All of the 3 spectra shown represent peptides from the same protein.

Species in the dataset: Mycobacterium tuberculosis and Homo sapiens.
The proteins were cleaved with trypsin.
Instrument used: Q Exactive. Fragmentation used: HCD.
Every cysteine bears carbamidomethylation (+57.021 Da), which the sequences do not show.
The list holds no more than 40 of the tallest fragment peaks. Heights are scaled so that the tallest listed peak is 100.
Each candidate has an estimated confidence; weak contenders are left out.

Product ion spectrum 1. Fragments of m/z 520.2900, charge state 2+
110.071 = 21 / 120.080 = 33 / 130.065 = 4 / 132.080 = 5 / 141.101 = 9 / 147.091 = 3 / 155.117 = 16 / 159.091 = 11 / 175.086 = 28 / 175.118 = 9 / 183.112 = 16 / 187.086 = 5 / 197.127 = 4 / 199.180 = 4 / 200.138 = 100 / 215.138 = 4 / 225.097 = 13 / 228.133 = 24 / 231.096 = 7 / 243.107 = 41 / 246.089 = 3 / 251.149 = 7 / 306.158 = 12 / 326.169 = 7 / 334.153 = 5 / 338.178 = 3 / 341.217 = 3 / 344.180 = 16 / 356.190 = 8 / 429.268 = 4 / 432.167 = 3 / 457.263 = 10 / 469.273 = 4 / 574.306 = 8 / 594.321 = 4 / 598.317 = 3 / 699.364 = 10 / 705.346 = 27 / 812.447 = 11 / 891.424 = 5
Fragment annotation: 110.071 H immonium, 197.127 IT-H2O internal, 200.138 a2, 215.138 IT internal, 225.097 y2-H2O, 228.133 b2, 231.096 TE internal, 243.107 y2, 251.149 IH internal, 326.169 ITE-H2O internal, 338.178 y3-H2O, 341.217 b3, 344.180 ITE internal, 356.190 y3, 457.263 IITE internal, 469.273 y4, 598.317 y5, 699.364 y6, 812.447 y7
Leading candidate: NIITEIIHS
Confidence: 99%

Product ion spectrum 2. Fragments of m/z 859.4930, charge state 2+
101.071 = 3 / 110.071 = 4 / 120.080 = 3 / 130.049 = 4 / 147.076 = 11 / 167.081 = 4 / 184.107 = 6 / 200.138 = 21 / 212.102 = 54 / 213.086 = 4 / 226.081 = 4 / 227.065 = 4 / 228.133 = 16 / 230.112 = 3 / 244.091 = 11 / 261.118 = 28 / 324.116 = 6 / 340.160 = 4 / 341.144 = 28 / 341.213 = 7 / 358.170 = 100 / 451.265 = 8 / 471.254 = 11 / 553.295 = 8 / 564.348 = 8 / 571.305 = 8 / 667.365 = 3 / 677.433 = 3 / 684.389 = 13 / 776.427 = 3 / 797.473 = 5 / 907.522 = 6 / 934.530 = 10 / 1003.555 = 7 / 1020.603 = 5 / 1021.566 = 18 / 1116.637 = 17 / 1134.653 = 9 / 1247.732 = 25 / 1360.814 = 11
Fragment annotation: 101.071 Q immonium, 110.071 H immonium, 130.049 y1-NH3, 147.076 y1, 184.107 PN-CO internal, 200.138 a2, 212.102 PN internal, 228.133 b2, 244.091 y2-NH3, 261.118 y2, 340.160 y3-H2O, 341.144 y3-NH3, 341.213 b3, 358.170 y3, 451.265 IIHS internal, 471.254 y4, 553.295 b5-H2O, 571.305 b5, 667.365 b6-NH3, 684.389 b6, 797.473 b7, 934.530 b8, 1003.555 b9-H2O, 1021.566 b9, 1116.637 b10-H2O, 1134.653 b10, 1247.732 b11, 1360.814 b12
Leading candidate: NIITEIIHSILLPNQ
Confidence: 99%

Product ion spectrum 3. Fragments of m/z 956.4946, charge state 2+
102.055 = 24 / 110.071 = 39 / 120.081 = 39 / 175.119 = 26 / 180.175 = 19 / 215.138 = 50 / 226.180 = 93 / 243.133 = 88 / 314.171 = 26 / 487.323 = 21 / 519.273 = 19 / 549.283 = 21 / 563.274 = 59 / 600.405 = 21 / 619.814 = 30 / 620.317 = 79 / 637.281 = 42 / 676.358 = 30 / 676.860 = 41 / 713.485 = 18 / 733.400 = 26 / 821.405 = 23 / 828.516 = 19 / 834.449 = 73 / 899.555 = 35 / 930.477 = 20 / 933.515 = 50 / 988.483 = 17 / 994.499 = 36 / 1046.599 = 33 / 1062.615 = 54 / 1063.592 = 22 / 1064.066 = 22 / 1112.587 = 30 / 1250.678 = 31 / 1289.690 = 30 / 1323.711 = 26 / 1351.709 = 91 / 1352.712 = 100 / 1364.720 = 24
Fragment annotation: 102.055 E immonium, 120.081 F immonium, 215.138 a2, 243.133 b2, 314.171 b3, 487.323 y4, 600.405 y5, 713.485 y6, 828.516 y7, 899.555 y8, 1062.615 y9, 1250.678 y11, 1364.720 y12
Leading candidate: IEASFNGMYADLLQLVK
Confidence: 99%

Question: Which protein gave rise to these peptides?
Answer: BPI fold-containing family B member 1 (BPIFB1, Q8TDL5, Homo sapiens).

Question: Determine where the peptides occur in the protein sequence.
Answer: IEASFNGMYADLLQLVK (204-220), NIITEIIHS (424-432), NIITEIIHSILLPNQ (424-438).

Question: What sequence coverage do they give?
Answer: Sequence coverage is 7% (32 of 484 residues).